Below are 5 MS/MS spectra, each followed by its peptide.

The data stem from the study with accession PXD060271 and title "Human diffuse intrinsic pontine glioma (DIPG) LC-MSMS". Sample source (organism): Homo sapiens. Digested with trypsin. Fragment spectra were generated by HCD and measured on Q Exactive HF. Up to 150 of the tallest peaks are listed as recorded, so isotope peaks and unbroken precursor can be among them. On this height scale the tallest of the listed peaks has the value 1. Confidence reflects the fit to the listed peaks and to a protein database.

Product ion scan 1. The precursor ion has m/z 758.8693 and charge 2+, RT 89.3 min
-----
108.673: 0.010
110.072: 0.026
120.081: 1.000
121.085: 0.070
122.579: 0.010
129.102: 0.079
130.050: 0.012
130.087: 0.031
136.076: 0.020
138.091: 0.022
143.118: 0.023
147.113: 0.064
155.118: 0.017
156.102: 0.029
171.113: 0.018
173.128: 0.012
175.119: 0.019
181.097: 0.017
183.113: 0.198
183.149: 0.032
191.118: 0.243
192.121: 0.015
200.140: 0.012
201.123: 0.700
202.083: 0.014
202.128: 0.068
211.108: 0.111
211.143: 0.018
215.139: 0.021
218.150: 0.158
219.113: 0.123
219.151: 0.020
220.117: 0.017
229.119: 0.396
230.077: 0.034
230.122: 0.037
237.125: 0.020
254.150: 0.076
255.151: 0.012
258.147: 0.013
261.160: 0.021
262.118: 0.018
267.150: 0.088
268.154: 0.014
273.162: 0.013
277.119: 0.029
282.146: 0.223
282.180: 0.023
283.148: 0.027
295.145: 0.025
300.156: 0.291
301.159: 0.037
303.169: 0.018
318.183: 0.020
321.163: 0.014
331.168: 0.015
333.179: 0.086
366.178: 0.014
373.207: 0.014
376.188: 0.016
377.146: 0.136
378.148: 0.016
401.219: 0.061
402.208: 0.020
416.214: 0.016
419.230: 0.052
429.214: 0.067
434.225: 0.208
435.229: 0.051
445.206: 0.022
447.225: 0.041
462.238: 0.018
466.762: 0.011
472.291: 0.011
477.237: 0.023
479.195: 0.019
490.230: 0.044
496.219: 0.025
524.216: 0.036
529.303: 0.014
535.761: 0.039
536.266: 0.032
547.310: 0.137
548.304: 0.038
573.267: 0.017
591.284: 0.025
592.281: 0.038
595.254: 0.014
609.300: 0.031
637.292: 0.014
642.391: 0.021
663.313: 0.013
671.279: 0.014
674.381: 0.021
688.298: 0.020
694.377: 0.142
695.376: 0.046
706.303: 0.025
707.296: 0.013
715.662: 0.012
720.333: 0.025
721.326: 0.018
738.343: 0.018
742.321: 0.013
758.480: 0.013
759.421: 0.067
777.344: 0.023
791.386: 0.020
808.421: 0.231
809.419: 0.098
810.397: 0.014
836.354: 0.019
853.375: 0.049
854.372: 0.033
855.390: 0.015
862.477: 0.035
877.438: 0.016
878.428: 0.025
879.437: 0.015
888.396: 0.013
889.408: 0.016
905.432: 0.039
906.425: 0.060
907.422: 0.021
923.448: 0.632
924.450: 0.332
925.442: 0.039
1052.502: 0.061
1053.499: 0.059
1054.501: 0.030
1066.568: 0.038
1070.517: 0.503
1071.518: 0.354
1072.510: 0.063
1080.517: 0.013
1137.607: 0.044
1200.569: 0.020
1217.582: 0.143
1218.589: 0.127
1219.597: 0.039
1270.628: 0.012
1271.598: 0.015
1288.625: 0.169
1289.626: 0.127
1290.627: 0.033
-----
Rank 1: EVAFFN[Deamidated]NFLTDAK (prob. 99%)
Marked peaks: [(120.081, "imm F"), (121.085, "imm F+i"), (129.102, "y1-H2O"), (130.087, "y1-NH3"), (143.118, "VA-CO internal"), (147.113, "y1"), (171.113, "VA internal"), (191.118, "AF-CO internal"), (192.121, "AF-CO internal+i"), (200.140, "y2-H2O"), (201.123, "a2"), (202.083, "N[Deamidated]N-CO internal"), (202.128, "a2+i"), (211.108, "b2-H2O"), (215.139, "LT internal"), (218.150, "y2"), (219.113, "AF internal"), (220.117, "AF internal+i"), (229.119, "b2"), (230.077, "N[Deamidated]N internal"), (230.122, "b2+i"), (261.160, "FL internal"), (262.118, "NF internal"), (267.150, "FF-CO internal"), (268.154, "FF-CO internal+i"), (282.146, "b3-H2O"), (283.148, "b3-H2O+i"), (295.145, "FF internal"), (300.156, "b3"), (301.159, "b3+i"), (318.183, "VAF internal"), (333.179, "y3"), (377.146, "FN[Deamidated]N internal"), (378.148, "FN[Deamidated]N internal+i"), (416.214, "y4-H2O"), (419.230, "a4"), (429.214, "b4-H2O"), (434.225, "y4"), (435.229, "y4+i"), (447.225, "b4"), (477.237, "FLTD internal"), (490.230, "N[Deamidated]NFL internal"), (524.216, "FFN[Deamidated]N internal"), (529.303, "y5-H2O"), (535.761, "y9^2"), (536.266, "y9^2+i"), (547.310, "y5"), (609.300, "y10^2"), (694.377, "y6"), (695.376, "y6+i"), (808.421, "y7"), (809.419, "y7+i"), (905.432, "y8-H2O"), (906.425, "y8-NH3"), (907.422, "y8-NH3+i"), (923.448, "y8"), (924.450, "y8+i"), (1052.502, "y9-H2O"), (1053.499, "y9-H2O+i"), (1054.501, "y9-H2O+2i"), (1070.517, "y9"), (1071.518, "y9+i"), (1200.569, "y10-NH3"), (1217.582, "y10"), (1218.589, "y10+i"), (1219.597, "y10+2i"), (1271.598, "y11-NH3"), (1288.625, "y11"), (1289.626, "y11+i"), (1290.627, "y11+2i")]

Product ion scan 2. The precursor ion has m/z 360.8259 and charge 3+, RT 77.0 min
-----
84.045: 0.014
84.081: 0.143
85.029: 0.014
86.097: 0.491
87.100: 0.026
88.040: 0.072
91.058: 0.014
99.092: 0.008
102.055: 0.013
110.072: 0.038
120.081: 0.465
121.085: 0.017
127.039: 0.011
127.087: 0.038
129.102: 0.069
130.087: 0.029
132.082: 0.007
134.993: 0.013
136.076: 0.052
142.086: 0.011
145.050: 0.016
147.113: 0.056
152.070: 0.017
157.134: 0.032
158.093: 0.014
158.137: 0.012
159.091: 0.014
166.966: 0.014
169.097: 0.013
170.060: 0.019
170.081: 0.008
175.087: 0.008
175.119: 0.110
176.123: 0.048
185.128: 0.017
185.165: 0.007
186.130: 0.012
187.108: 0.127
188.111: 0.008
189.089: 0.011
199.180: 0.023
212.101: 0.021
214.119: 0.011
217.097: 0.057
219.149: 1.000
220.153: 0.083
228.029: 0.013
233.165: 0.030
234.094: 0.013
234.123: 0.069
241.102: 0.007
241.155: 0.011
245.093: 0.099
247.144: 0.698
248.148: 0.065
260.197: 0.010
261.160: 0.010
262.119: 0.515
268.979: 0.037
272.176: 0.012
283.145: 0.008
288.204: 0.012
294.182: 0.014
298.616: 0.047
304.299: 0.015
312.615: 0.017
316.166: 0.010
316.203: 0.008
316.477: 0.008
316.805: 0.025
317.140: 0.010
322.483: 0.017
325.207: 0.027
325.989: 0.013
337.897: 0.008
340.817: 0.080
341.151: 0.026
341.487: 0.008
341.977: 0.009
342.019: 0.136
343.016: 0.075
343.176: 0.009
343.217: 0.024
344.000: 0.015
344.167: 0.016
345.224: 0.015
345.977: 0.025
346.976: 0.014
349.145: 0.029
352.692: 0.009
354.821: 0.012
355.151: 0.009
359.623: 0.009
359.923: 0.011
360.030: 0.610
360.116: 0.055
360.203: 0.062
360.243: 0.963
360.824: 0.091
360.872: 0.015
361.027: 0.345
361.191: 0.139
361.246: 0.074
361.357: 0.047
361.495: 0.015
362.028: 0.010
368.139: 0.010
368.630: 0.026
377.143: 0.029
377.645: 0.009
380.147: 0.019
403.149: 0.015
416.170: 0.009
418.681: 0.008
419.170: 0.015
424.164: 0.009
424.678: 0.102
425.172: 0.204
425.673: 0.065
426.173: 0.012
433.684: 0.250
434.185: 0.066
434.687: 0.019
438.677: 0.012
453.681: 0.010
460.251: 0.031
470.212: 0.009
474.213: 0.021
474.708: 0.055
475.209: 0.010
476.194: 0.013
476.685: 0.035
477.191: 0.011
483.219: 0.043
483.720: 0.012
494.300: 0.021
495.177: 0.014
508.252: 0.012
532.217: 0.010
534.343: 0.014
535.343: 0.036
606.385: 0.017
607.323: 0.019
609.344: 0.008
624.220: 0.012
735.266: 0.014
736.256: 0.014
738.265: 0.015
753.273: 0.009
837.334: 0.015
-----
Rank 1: DVIEEYFK, carrying a calcium ion in place of two protons (+37.947 Da) at an undetermined site (prob. 90%)
Marked peaks: [(84.045, "imm E-H2O"), (84.081, "imm K-NH3"), (86.097, "imm L/I"), (87.100, "imm L/I+i"), (88.040, "a1"), (102.055, "imm E"), (120.081, "imm F"), (121.085, "imm F+i"), (129.102, "y1-H2O"), (130.087, "y1-NH3"), (136.076, "imm Y"), (147.113, "y1"), (187.108, "a2"), (188.111, "a2+i"), (294.182, "y2"), (322.483, "y7^3"), (354.821, "precursor-H2O^3"), (360.824, "precursor^3"), (368.139, "y5-H2O^2"), (368.630, "y5-NH3^2"), (377.143, "y5^2"), (377.645, "y5^2+i"), (424.678, "y6-H2O^2"), (425.172, "y6-NH3^2"), (425.673, "y6-NH3^2+i"), (426.173, "y6-NH3^2+2i"), (433.684, "y6^2"), (434.185, "y6^2+i"), (434.687, "y6^2+2i"), (474.213, "y7-H2O^2"), (474.708, "y7-NH3^2"), (475.209, "y7-NH3^2+i"), (483.219, "y7^2"), (483.720, "y7^2+i"), (624.220, "b5"), (735.266, "y5-H2O"), (736.256, "y5-NH3"), (753.273, "y5")]

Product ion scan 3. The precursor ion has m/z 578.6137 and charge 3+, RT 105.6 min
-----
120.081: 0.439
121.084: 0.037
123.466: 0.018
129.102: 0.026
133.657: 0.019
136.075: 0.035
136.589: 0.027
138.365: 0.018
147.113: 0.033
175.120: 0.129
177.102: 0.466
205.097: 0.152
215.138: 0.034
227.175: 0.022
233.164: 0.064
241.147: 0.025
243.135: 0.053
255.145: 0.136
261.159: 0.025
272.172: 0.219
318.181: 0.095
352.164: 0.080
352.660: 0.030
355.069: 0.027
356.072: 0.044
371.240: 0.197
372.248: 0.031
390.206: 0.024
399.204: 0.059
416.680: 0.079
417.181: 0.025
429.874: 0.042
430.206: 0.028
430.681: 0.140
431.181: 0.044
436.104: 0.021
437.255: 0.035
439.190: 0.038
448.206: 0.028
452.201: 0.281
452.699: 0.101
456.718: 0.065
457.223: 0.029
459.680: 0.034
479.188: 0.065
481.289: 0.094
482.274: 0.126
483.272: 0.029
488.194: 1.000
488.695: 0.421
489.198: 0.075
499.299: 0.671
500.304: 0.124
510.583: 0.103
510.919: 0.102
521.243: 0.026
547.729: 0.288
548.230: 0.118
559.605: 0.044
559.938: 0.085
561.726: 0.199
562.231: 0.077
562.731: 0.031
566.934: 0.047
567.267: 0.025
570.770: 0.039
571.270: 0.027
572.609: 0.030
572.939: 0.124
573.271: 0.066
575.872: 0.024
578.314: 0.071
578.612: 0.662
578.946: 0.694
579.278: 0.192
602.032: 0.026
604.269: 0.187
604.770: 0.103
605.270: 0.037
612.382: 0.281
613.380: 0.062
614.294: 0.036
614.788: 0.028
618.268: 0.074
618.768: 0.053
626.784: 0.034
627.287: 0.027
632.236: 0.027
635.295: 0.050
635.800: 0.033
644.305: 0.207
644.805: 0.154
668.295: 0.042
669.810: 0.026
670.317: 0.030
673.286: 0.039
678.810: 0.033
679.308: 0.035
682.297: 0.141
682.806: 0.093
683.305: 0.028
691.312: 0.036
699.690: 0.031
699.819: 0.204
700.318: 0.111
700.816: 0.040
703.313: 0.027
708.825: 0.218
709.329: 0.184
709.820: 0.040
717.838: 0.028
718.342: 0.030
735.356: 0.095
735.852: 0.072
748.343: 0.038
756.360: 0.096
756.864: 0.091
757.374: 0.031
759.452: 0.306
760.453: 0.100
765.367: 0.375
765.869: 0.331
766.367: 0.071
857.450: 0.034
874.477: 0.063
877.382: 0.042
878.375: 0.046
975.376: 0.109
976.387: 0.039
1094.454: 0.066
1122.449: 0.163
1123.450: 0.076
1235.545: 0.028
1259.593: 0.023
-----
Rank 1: GFLEFVEDFIQVPR, carrying a calcium ion in place of two protons (+37.947 Da) at an undetermined site (prob. 90%)
Marked peaks: [(120.081, "imm F"), (121.084, "imm F+i"), (136.589, "y2^2"), (175.120, "y1"), (177.102, "a2"), (205.097, "b2"), (215.138, "LE-CO internal"), (233.164, "FL-CO internal"), (243.135, "LE internal"), (255.145, "y2-NH3"), (261.159, "FL internal"), (272.172, "y2"), (318.181, "b3"), (371.240, "y3"), (481.289, "y4-H2O"), (482.274, "y4-NH3"), (499.299, "y4"), (500.304, "y4+i"), (510.583, "y12^3"), (510.919, "y12^3+i"), (521.243, "y8^2"), (559.605, "y13^3"), (559.938, "y13^3+i"), (570.770, "y9^2"), (571.270, "y9^2+i"), (572.609, "precursor-H2O^3"), (572.939, "precursor-NH3^3"), (573.271, "precursor-NH3^3+i"), (578.612, "precursor^3"), (578.946, "precursor^3+i"), (579.278, "precursor^3+2i"), (612.382, "y5"), (613.380, "y5+i"), (635.295, "y10-H2O^2"), (635.800, "y10-H2O^2+i"), (644.305, "y10^2"), (644.805, "y10^2+i"), (699.819, "y11-H2O^2"), (700.318, "y11-H2O^2+i"), (700.816, "y11-H2O^2+2i"), (708.825, "y11^2"), (709.329, "y11^2+i"), (756.360, "y12-H2O^2"), (756.864, "y12-H2O^2+i"), (759.452, "y6"), (760.453, "y6+i"), (765.367, "y12^2"), (765.869, "y12^2+i"), (766.367, "y12^2+2i"), (857.450, "y7-NH3"), (874.477, "y7"), (975.376, "b8"), (976.387, "b8+i"), (1094.454, "a9"), (1122.449, "b9"), (1123.450, "b9+i")]

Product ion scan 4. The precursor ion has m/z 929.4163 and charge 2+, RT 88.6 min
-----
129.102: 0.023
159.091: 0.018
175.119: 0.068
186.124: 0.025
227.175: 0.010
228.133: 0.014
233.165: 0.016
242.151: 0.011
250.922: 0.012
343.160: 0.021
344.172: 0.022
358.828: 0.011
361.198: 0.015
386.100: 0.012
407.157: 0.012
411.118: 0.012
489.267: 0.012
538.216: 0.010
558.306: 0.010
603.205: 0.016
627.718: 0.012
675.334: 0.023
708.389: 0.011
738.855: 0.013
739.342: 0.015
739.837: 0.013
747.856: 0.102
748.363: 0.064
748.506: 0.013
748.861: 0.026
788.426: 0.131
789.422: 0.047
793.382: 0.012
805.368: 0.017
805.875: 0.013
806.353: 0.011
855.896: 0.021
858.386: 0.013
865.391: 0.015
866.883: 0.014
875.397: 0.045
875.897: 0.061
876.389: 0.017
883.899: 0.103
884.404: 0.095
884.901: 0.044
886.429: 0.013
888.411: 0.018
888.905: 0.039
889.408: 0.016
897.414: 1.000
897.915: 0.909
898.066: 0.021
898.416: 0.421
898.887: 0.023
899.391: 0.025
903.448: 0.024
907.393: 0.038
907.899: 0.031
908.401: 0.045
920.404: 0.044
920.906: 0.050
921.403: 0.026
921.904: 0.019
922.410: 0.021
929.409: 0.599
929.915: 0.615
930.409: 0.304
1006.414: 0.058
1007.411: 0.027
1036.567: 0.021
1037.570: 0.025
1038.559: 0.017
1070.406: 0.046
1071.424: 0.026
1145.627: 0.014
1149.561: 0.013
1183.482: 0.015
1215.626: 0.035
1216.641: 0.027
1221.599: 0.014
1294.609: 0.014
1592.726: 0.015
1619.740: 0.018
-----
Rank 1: M[Oxidation]TDQEAIQDLWQWR + a sodium ion in place of a proton (+21.982 Da) (site open) (prob. 90%)
Marked peaks: [(159.091, "imm W"), (175.119, "y1"), (344.172, "y2-NH3"), (361.198, "y2"), (386.100, "b3"), (675.334, "y4"), (788.426, "y5"), (789.422, "y5+i"), (805.368, "y12^2"), (805.875, "y12^2+i"), (855.896, "y13^2"), (886.429, "y6-NH3"), (897.414, "precursor-CH4SO^2"), (897.915, "precursor-CH4SO^2+i"), (898.416, "precursor-CH4SO^2+2i"), (903.448, "y6"), (920.404, "precursor-H2O^2"), (920.906, "precursor-H2O^2+i"), (921.403, "precursor-H2O^2+2i"), (921.904, "precursor-H2O^2+3i"), (929.409, "precursor^2"), (929.915, "precursor^2+i"), (930.409, "precursor^2+2i"), (1006.414, "b9-CH4SO"), (1007.411, "b9-CH4SO+i"), (1070.406, "b9"), (1183.482, "b10"), (1215.626, "y9")]

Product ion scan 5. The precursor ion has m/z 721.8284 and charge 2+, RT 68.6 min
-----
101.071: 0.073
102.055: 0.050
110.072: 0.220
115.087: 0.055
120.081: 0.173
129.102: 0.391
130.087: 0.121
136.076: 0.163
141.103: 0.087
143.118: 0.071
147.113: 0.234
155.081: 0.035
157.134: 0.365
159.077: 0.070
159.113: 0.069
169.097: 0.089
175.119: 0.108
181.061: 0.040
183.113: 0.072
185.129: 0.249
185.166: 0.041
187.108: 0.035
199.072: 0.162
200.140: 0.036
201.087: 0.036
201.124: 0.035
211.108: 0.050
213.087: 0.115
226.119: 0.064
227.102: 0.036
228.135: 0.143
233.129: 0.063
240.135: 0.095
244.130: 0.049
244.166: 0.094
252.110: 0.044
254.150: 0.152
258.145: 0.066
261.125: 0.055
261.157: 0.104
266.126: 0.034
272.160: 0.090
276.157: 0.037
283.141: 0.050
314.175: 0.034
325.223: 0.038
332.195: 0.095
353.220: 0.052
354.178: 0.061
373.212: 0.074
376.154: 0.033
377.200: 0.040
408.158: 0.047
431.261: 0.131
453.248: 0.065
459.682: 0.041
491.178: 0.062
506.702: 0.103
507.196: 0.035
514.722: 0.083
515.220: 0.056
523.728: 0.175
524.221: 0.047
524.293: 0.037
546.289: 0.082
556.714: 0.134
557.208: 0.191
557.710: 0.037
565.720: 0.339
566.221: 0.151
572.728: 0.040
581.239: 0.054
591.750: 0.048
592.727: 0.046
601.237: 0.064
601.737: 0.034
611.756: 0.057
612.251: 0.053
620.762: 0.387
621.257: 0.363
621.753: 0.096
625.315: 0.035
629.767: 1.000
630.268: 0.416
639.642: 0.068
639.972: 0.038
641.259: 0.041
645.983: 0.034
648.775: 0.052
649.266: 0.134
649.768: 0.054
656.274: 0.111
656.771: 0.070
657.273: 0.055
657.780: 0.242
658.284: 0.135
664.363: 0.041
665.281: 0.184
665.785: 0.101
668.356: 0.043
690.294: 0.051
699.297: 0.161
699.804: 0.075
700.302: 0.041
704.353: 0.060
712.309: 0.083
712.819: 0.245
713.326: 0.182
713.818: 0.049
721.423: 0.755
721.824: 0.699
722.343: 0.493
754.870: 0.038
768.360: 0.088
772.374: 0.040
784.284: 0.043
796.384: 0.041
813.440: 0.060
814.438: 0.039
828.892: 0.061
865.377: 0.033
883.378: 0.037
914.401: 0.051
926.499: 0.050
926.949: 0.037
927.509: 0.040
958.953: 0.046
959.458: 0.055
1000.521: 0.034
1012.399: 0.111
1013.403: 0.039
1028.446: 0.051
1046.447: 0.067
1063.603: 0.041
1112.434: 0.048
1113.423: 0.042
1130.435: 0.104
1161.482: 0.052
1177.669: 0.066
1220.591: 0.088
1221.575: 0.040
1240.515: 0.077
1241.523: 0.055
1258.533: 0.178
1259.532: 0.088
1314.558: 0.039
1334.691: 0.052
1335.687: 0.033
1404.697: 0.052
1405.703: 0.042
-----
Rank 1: LAPDYDALDVANK with a calcium ion in place of two protons (+37.947 Da) (unlocalised) (prob. 90%)
Marked peaks: [(129.102, "y1-H2O"), (130.087, "y1-NH3"), (136.076, "imm Y"), (141.103, "AP-CO internal"), (147.113, "y1"), (157.134, "a2"), (169.097, "AP internal"), (185.129, "b2"), (213.087, "PD internal"), (244.130, "y2-NH3"), (261.157, "y2"), (332.195, "y3"), (431.261, "y4"), (514.722, "y9-H2O^2"), (515.220, "y9-H2O^2+i"), (523.728, "y9^2"), (546.289, "y5"), (572.728, "y10-NH3^2"), (581.239, "y10^2"), (620.762, "y11-H2O^2"), (629.767, "y11^2"), (630.268, "y11^2+i"), (656.274, "y12-H2O^2"), (656.771, "y12-H2O^2+i"), (657.273, "y12-H2O^2+2i"), (665.281, "y12^2"), (665.785, "y12^2+i"), (712.819, "precursor-H2O^2"), (713.326, "precursor-H2O^2+i"), (721.824, "precursor^2"), (784.284, "b7"), (865.377, "y8-H2O"), (883.378, "y8"), (1012.399, "b9"), (1013.403, "b9+i"), (1028.446, "y9-H2O"), (1046.447, "y9"), (1161.482, "y10"), (1240.515, "y11-H2O"), (1241.523, "y11-H2O+i"), (1258.533, "y11"), (1259.532, "y11+i")]